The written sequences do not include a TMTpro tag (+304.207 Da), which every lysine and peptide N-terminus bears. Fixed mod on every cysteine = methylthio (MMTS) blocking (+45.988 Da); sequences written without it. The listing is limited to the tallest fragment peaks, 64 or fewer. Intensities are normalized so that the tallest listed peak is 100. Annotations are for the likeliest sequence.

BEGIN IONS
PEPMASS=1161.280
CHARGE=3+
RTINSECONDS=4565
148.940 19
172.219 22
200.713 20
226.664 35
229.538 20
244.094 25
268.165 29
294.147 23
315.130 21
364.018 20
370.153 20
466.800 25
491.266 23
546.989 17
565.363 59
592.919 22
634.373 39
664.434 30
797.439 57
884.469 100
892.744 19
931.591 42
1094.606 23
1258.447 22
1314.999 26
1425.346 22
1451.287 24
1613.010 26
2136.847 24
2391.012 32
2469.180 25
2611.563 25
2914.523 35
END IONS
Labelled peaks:
y(2) 565.363
y(3) 664.434
y(6) 931.591
b(3) 634.373
b(4) 797.439
b(5) 884.469
b(7) 1094.606
int(PGL) 268.165
int(NEA) 315.130
Match: SELYSPLSGEVTEINEALAENPGLVNK (probable)
Modified residues: only the fixed ones | Molecular formula: C141[13C]14H251N33[15N]4O52 | Share of listed intensity explained: 41% | Bonds covered: 7 of 26 | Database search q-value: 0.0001 | From protein: Glycine cleavage system H protein, mitochondrial (GCSH, P23434) | Residues: 110-136 | Taxon: Homo sapiens | Order taken from the database: S1-L3, P6-L7, S8-N21, P22-L24, N26-K27

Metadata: The material is from Homo sapiens. Sample details: strain: LNCaP; material: nuclear lysate. Digestion protease: trypsin. How were the spectra acquired? On Orbitrap Exploris 480, using HCD.